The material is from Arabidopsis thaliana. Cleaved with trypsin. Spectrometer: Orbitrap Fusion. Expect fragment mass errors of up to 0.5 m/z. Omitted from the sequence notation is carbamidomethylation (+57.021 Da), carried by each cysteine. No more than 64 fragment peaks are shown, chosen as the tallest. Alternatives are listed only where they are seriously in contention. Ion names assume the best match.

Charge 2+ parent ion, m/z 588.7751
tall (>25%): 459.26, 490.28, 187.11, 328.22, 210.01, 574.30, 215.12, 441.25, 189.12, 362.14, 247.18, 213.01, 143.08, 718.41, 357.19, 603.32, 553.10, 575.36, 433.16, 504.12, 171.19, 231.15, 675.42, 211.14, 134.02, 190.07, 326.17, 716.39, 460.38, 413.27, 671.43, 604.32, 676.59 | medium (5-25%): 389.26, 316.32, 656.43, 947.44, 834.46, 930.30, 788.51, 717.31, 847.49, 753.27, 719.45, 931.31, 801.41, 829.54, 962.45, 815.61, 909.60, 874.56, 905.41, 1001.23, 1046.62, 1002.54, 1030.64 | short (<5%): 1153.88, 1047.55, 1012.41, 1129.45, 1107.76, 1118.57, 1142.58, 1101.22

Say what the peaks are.
134.02 = y(1) +D | 247.18 = y(2) +L | 459.26 = y(4) +PD | 574.30 = y(5) +D | 962.45 = y(9) | 215.12 = b(2) +DV | 433.16 = b(4) +FA | 490.28 = b(5) +G | 603.32 = b(6) +I | 718.41 = b(7) +D | 930.30 = b(9) +PD | 187.11 = a(2) | 362.14 = y(3) or b(3) | 460.38 = y(4) M+1 | 719.45 = b(7) M+1 | 931.31 = b(9) M+1

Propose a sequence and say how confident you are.
DVFAGIDPDLD
How sure: high
Next best: n/a

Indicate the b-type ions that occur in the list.
b2, b4, b5, b6, b7 and b9.

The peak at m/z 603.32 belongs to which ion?
m/z 603.32 is due to b(6), that is, the first 6 residues (DVFAGI), charge 1+.